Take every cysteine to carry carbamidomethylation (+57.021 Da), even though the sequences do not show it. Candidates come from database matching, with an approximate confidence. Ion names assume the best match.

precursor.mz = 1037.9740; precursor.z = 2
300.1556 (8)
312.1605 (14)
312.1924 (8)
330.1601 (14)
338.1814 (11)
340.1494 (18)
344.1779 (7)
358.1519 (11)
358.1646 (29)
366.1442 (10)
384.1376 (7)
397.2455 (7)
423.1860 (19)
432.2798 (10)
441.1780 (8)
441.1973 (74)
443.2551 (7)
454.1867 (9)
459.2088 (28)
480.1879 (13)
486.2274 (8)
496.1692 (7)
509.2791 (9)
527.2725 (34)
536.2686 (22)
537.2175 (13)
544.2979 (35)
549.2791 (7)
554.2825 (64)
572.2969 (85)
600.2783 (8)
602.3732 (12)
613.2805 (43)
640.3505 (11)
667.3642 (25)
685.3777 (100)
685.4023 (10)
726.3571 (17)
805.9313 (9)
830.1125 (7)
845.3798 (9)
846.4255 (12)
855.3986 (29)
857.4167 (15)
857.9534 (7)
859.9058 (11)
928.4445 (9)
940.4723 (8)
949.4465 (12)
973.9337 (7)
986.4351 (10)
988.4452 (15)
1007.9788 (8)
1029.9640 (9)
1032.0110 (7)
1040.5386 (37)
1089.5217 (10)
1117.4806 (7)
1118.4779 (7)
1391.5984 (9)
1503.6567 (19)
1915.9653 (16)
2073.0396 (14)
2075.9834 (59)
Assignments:
- 338.1814: y2
- 1503.6567: y12
- 358.1646: b3
- 459.2088: b4
- 572.2969: b5
- 685.3777: b6
- 340.1494: b3-H2O
- 441.1973: b4-H2O
- 554.2825: b5-H2O
- 667.3642: b6-H2O
- 330.1601: a3
- 544.2979: a5
Rank 1: ELDTLISDSMMELQMYR
Probability: 90%
Modified residues: none
Elemental formula: C87H143N21O31S3
Theoretical neutral mass: 2073.9421 Da
Intensity explained: 42%

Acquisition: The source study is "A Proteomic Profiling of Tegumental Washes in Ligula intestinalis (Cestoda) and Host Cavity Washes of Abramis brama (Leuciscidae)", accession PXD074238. The study characterises the host–parasite interface between Ligula intestinalis plerocercoids and their fish host, the common bream. Proteomes of tegumental washes from the parasite surface and of body cavity washes from infected and uninfected bream were compared, with each sample run in duplicate. Experimental condition: extract: PBS wash with protease inhibitors. The digestion used trypsin. Acquired on timsTOF Pro.